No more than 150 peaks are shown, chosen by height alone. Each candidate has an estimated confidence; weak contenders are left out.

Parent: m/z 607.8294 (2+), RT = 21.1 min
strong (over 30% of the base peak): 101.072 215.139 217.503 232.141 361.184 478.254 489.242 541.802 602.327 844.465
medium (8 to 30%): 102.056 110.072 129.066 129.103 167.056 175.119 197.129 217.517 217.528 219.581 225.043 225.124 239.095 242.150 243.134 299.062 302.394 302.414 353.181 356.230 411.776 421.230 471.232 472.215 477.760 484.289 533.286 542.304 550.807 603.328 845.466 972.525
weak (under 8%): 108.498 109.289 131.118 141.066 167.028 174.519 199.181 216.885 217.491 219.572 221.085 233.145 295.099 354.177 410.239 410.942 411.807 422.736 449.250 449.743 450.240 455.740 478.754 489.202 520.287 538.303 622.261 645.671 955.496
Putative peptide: ELQK(gg)LQEGR
Certainty: almost certain, 99%
Elemental formula: C50H87N17O18
Precursor mass error: +2.3 ppm
Intensity explained: 61%
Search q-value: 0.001
Protein: Fanconi anemia group A protein (FANCA, O15360)
Protein positions: 1196-1204
Residues the ladder does not order: E1-L2
Fragment annotation: y1 = 175.119 | y2 = 232.141 | y3 = 361.184 | y4 = 489.242 | y5 = 602.327 | y6 = 844.465 | y6 2+ = 422.736 | y7 = 972.525 | b2 = 243.134 | y4-H2O = 471.232 | y4-NH3 = 472.215 | y7-NH3 = 955.496 | y7-H2O 2+ = 477.760 | y7-NH3 2+ = 478.254 | b2-H2O = 225.124 | b3-H2O = 353.181 | a1 = 102.056 | a2 = 215.139 | internal LQ = 242.150 | internal K(gg)L = 356.230 | internal LQK(gg) = 484.289 | Imm-Q = 101.072 | y2 isotope = 233.145 | y7-NH3 2+ isotope = 478.754 | y5 isotope = 603.328 | y6 isotope = 845.466

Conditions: The biological source of the sample is Homo sapiens. Conditions of this sample: strain: U2OS; material: cells; treatment: MG132 (proteasome inhibitor); dose: 10 µM; time: 4 h; medium: DMEM with 10% fetal bovine serum; extract: diGly (K-ε-GG) antibody enrichment; fraction: pool P1. Cleaved with trypsin. Acquired on Q Exactive with HCD.